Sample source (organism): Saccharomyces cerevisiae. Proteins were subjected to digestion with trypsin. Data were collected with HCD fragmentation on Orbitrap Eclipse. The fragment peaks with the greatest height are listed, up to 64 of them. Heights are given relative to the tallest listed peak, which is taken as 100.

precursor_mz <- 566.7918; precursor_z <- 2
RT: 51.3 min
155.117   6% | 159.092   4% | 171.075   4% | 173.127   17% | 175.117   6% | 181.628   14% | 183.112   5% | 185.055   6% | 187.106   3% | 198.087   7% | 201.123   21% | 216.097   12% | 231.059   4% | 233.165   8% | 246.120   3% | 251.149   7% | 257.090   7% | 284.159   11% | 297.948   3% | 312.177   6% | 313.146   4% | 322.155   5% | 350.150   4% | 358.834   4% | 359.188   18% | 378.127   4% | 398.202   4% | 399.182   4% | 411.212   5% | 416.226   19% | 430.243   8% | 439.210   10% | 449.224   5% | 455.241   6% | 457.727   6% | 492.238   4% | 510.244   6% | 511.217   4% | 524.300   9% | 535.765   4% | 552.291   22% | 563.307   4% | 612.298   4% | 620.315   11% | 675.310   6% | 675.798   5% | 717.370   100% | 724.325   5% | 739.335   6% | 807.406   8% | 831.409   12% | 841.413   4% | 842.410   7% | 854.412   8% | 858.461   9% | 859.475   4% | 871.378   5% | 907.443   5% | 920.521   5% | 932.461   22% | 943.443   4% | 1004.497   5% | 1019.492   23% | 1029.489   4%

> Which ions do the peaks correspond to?
- a2, 173.127
- b2-H2O, 183.112
- internal-TN-H2O, 198.087
- b2, 201.123
- internal-TN, 216.097
- internal-HL, 251.149
- b3-H2O, 284.159
- y6++, 359.188
- b4-H2O, 398.202
- b4-NH3, 399.182
- y3, 416.226
- internal-PGFH, 439.210
- internal-GFHL, 455.241
- y8-H2O++, 457.727
- y9++, 510.244
- internal-PGFHL, 552.291
- y5, 620.315
- y7, 831.409
- b8, 854.412
- y8, 932.461
- y9, 1019.492

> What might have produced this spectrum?
LSTNPGFHLF, probability 99%